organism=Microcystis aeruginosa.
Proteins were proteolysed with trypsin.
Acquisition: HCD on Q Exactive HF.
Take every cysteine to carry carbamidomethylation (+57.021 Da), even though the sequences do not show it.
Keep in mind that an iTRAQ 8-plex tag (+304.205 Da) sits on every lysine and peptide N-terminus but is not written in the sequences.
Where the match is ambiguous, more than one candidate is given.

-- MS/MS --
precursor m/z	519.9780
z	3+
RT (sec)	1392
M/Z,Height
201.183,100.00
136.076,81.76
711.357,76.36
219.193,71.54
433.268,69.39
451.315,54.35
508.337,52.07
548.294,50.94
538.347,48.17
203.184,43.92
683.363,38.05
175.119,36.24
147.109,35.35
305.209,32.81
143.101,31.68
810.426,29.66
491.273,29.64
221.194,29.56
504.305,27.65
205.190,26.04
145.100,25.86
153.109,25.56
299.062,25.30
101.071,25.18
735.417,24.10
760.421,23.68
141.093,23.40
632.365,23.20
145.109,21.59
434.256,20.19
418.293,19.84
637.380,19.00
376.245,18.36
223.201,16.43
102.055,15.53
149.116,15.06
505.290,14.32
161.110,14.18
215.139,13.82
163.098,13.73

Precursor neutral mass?
Using (m/z − 1.00728) × 3, the mass is 1556.912 Da.

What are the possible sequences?
QAQQFLSK [99%]

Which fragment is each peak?
m/z 101.071: imm(Q)
m/z 305.209: tag ion
m/z 433.268: b1
m/z 451.315: y1
m/z 504.305: b2
m/z 538.347: y2
m/z 632.365: b3
m/z 760.421: b4

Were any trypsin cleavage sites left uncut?
No.

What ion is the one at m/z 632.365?
The peak at m/z 632.365 comes from b3, that is, the first 3 residues (QAQ), charge 1+.

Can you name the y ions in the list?
y1 and y2.